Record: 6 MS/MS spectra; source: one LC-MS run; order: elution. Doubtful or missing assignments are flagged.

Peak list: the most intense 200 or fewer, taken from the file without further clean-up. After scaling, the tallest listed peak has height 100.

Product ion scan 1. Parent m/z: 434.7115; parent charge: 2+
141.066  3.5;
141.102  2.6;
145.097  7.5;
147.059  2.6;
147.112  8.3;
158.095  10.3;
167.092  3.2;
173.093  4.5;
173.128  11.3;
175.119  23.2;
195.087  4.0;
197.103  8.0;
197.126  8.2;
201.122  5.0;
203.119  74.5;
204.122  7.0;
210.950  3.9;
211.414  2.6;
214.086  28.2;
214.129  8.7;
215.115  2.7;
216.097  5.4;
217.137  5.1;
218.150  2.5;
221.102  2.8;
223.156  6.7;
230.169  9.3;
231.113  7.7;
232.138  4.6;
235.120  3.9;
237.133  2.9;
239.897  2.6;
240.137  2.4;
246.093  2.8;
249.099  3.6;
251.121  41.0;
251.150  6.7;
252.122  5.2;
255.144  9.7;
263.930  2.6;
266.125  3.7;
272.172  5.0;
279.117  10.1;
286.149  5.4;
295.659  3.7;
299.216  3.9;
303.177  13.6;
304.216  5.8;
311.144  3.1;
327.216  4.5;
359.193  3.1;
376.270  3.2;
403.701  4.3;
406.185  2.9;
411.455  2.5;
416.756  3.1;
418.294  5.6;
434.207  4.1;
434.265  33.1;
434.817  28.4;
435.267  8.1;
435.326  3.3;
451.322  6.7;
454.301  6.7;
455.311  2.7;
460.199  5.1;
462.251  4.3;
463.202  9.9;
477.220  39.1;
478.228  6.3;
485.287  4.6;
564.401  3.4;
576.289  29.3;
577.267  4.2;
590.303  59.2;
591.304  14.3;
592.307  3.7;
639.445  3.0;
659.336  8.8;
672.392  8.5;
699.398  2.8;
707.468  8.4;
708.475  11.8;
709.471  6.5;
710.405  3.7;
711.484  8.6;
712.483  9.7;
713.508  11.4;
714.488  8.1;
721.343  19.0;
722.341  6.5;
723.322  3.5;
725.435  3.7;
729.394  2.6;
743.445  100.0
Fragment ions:
mz,ion
158.095,y1-NH3
175.119,y1
214.129,y2-H2O
215.115,y2-NH3
232.138,y2
251.121,a2
252.122,a2 isotope
279.117,b2
286.149,y3-NH3
295.659,y5++
303.177,y3
460.199,y4-NH3
477.220,y4
478.228,y4 isotope
590.303,y5
591.304,y5 isotope
592.307,y5 2nd isotope
721.343,y6
722.341,y6 isotope
Candidates, best first:
1. FMLC(+71.04)AGR - 75%
2. something else - 25%

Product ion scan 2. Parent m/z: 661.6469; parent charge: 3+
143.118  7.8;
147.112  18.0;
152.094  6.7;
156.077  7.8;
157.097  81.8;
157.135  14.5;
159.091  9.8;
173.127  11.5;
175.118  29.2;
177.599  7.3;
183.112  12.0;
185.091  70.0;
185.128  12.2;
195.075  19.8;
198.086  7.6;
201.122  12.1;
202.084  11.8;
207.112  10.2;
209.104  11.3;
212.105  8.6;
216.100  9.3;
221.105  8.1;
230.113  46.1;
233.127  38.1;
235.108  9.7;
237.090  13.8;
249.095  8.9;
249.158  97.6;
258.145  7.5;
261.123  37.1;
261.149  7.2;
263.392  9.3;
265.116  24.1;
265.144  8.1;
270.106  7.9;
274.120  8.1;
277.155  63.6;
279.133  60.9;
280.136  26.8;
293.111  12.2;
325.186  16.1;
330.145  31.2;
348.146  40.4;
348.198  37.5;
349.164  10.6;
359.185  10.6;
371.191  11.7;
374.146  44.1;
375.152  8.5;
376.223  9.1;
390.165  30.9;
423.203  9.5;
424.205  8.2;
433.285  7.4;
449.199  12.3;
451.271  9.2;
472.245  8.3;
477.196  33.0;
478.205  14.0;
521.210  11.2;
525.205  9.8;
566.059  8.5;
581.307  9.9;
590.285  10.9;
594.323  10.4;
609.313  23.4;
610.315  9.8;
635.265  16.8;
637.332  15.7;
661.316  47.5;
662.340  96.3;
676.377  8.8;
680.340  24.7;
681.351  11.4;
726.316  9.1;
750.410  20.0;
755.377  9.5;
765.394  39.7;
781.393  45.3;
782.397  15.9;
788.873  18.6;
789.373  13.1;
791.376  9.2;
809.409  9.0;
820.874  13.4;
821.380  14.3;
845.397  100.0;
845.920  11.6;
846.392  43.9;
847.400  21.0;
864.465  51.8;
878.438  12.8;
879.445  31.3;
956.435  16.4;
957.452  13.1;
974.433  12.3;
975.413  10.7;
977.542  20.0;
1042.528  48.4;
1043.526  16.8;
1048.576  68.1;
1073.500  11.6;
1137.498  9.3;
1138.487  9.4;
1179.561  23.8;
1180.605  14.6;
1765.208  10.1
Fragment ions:
mz,ion
175.118,y1
212.105,b2-H2O
230.113,b2
325.186,b3-H2O
451.271,y3
590.285,y9++
637.332,y5
750.410,y6
788.873,y13-CH4SO++
789.373,y13-CH4SO++ isotope
820.874,y13++
821.380,y13++ isotope
879.445,y7
1042.528,y8
1043.526,y8 isotope
1179.561,y9
Candidates, best first:
1. TQLGM(+15.99)EQHYELGEYIR - 90%
PTMs: oxidation on M5; Calculated monoisotopic mass: 1981.9204 Da; Mass error: -0.8 ppm; Bonds covered: 9 of 15

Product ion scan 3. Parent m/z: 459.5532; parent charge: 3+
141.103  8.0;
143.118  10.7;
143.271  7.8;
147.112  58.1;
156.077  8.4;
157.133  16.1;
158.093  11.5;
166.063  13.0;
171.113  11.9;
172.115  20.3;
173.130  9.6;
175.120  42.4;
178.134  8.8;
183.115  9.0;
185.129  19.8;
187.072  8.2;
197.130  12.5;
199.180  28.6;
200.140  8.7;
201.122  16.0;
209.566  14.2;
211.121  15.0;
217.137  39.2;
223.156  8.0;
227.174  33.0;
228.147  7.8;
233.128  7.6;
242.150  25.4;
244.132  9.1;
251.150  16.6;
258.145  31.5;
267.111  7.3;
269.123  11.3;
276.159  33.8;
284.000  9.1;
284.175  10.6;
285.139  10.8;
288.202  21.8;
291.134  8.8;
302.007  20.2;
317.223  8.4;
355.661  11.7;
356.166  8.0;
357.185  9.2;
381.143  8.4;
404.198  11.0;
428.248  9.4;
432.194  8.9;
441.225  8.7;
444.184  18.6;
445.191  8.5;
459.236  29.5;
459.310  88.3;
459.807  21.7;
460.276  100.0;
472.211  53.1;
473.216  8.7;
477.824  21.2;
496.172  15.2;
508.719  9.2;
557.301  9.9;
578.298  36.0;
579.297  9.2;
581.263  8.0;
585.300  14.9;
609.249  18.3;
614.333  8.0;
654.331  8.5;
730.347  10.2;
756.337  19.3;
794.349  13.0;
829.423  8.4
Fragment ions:
mz,ion
147.112,y1
211.121,b2-NH3
228.147,b2
357.185,b3
444.184,b7++
496.172,b4
581.263,a5
609.249,b5
756.337,b6
Candidates, best first:
1. AREDIFMETLK with an aluminium ion in place of three protons (+23.958 Da); the site is not settled - 90%

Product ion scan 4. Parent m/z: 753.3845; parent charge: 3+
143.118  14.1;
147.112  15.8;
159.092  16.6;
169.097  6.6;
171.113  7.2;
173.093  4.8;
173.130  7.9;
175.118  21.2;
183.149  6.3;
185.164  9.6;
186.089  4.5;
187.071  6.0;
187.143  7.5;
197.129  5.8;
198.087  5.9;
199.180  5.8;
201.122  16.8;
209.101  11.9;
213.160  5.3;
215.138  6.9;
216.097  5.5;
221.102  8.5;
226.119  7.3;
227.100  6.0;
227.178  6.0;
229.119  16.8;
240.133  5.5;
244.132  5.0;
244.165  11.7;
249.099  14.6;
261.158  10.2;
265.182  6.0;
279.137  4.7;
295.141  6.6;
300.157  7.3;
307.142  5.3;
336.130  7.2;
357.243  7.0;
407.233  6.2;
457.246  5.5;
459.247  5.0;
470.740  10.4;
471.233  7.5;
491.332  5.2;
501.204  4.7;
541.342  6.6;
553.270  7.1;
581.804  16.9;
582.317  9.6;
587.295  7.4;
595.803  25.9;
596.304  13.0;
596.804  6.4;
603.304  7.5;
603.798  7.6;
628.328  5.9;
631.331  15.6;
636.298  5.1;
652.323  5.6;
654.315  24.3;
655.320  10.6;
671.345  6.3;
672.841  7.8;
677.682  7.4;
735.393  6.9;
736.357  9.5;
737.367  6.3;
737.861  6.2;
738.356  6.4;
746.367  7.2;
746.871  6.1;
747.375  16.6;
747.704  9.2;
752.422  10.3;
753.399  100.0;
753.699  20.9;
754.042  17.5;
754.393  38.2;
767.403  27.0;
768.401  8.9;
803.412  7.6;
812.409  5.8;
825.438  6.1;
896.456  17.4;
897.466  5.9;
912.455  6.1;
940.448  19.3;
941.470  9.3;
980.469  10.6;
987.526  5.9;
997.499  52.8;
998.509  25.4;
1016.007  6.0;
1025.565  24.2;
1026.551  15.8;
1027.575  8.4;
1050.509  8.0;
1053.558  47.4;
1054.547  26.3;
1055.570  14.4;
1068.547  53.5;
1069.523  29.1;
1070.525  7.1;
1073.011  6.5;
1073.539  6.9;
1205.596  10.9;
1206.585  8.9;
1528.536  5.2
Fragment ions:
mz,ion
173.093,int(AT)
175.118,y1
187.071,int(DA)
187.143,int(IT-CO)
197.129,int(IT-H2O)
201.122,a2
215.138,int(IT)
226.119,int(PQ)
229.119,b2
300.157,b3
470.740,b8++
553.270,y5
587.295,b5
595.803,b10++
596.304,b10++ isotope
596.804,b10++ 2nd isotope
603.304,y11++
631.331,b11++
636.298,y6-H2O
654.315,y6
655.320,y6 isotope
672.841,b12-H2O++
746.367,b13++
746.871,b13++ isotope
747.375,parent-H2O+++
747.704,parent-H2O+++ isotope
767.403,y7
768.401,y7 isotope
812.409,b7
896.456,y8
897.466,y8 isotope
980.469,y9-NH3
997.499,y9
998.509,y9 isotope
1025.565,a9
1050.509,y10-H2O
1053.558,b9
1068.547,y10
1073.011,y19++
1205.596,y11
Candidates, best first:
1. LDAMRPQQLHATEITSSGFR - 99%
PTMs: none; Calculated monoisotopic mass: 2257.1273 Da; Mass error: +1.9 ppm; Bonds covered: 14 of 19

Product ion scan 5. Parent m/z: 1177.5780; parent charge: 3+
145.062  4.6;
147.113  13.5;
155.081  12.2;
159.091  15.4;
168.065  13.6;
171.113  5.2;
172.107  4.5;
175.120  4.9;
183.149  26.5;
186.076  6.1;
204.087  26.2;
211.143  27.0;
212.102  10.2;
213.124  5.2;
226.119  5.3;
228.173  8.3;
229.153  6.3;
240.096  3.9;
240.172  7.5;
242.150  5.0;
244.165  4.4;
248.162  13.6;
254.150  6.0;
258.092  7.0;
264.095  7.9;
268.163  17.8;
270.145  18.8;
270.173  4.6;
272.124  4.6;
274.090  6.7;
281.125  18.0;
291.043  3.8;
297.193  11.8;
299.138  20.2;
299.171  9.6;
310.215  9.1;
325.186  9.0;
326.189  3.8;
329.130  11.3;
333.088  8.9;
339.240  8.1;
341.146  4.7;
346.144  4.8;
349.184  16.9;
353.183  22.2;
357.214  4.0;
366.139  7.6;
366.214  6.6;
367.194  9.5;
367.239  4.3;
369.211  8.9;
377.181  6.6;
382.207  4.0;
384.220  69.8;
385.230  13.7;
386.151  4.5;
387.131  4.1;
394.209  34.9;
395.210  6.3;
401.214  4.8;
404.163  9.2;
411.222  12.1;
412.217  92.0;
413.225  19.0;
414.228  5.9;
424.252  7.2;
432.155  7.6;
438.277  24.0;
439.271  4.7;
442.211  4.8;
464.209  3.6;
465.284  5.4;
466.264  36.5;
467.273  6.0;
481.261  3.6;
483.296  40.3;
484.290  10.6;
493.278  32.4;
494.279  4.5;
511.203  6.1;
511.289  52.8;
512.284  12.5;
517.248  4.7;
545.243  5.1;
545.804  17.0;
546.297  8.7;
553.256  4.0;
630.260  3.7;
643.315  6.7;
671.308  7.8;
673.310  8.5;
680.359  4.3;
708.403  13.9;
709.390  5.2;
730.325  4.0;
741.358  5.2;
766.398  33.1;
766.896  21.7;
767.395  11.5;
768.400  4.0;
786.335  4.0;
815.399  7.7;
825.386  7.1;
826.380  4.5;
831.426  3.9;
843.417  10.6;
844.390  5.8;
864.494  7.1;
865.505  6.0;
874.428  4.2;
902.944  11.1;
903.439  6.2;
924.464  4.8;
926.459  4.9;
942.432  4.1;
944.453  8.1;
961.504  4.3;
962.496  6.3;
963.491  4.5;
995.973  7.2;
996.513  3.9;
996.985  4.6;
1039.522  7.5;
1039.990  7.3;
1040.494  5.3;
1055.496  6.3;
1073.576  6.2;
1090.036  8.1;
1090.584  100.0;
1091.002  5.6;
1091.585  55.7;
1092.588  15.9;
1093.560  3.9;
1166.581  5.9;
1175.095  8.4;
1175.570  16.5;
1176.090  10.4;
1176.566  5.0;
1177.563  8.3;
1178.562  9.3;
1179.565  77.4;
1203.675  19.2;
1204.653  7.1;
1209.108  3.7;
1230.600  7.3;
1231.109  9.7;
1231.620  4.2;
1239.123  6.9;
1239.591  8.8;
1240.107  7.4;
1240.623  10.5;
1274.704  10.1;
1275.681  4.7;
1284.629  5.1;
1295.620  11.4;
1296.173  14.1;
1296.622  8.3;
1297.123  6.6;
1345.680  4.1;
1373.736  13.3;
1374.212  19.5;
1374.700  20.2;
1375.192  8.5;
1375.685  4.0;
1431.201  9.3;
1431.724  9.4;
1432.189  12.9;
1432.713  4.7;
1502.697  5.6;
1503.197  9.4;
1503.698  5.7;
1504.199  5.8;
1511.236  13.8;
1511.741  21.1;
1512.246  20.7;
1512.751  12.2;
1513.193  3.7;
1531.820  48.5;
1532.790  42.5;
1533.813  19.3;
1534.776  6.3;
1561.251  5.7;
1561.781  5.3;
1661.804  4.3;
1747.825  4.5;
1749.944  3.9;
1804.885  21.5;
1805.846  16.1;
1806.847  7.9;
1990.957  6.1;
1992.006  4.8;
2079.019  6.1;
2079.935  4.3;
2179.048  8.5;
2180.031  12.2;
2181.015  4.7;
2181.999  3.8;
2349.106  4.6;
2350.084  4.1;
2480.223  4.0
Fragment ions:
mz,ion
145.062,b2
147.113,y1
155.081,int(GP)
159.091,imm W
171.113,int(GI)
183.149,int(PL-CO)
211.143,int(PL)
212.102,int(GGP)
242.150,int(LQ)
248.162,y2
258.092,int(PC(+57.02))
281.125,b4-H2O
299.138,b4
299.171,int(LQG)
310.215,int(PLV)
325.186,int(GGPL)
326.189,int(GGPL) isotope
329.130,int(PC(+57.02)A)
387.131,int(EPC(+57.02))
394.209,b5-H2O
395.210,b5-H2O isotope
411.222,y3
412.217,b5
442.211,int(PC(+57.02)AL)
483.296,a6
493.278,b6-H2O
494.279,b6-H2O isotope
511.289,b6
545.804,y9++
671.308,b7
708.403,y6
766.398,y13++
766.896,y13++ isotope
767.395,y13++ 2nd isotope
864.494,y7
865.505,y7 isotope
874.428,y15++
902.944,y16++
903.439,y16++ isotope
995.973,y17++
1039.522,y18++
1073.576,y9-NH3
1090.036,y19++
1090.584,y9
1091.585,y9 isotope
1092.588,y9 2nd isotope
1166.581,y21-NH3++
1175.095,y21++
1203.675,y10
1230.600,y22-NH3++
1231.109,y22-NH3++ isotope
1231.620,y22-NH3++ 2nd isotope
1239.123,y22++
1239.591,b13
1274.704,y11
1531.820,y13
1804.885,y16
1990.957,y17
2079.019,b21-H2O
2179.048,y19
Candidates, best first:
1. SGGPLVC(+57.02)NGVLQGITSWGSEPC(+57.02)ALPERPSLYTK - 99%
PTMs: carbamidomethylation on C7 and carbamidomethylation on C22; Calculated monoisotopic mass: 3529.7334 Da; Mass error: -6.0 ppm; Bonds covered: 22 of 32

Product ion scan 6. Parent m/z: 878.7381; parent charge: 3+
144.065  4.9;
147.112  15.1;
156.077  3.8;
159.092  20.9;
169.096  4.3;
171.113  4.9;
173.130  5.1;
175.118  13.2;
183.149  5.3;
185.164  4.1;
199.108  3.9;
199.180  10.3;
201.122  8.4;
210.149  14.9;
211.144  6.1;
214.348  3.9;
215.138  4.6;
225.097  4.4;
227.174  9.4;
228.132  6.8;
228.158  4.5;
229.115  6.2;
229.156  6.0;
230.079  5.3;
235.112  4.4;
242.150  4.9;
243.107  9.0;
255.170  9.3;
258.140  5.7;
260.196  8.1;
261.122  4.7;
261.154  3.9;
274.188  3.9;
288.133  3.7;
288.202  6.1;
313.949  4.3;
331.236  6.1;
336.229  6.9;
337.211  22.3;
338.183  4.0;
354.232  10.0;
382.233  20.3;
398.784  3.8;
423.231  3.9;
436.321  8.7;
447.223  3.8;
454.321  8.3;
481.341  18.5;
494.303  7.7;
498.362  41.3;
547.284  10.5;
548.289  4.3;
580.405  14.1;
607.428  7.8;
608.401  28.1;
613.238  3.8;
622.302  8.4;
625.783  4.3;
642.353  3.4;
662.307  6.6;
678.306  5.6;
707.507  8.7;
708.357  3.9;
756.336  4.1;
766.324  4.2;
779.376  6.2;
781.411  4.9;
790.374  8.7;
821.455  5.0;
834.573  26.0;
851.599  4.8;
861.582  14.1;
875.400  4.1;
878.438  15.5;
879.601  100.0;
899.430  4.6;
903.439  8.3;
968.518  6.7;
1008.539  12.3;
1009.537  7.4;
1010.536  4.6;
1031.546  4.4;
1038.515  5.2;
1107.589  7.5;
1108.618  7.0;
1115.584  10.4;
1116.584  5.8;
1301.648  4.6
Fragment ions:
mz,ion
147.112,y1
159.092,imm W
225.097,b2-H2O
243.107,b2
260.196,y2
331.236,y3
494.303,y4
781.411,y7
1008.539,y10
1009.537,y10 isotope
1010.536,y10 2nd isotope
1107.589,y11
Candidates, best first:
1. NQQMC(+57.02)GGC(+57.02)WAFSVVGAVESAYAIK selected as M+1 - 80%
2. something else - 20%

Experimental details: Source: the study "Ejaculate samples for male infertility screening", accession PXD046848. The sample was prepared from Homo sapiens. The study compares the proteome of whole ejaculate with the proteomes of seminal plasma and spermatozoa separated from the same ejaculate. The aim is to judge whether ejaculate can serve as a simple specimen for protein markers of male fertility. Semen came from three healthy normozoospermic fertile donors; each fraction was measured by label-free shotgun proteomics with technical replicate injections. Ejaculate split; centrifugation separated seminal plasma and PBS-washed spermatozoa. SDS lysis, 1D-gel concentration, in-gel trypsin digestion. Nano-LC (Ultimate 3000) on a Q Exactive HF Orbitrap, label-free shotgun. Sample conditions: material: seminal plasma; clinical group: healthy normozoospermic fertile. Proteolysis: trypsin. Spectrometer: Q Exactive HF.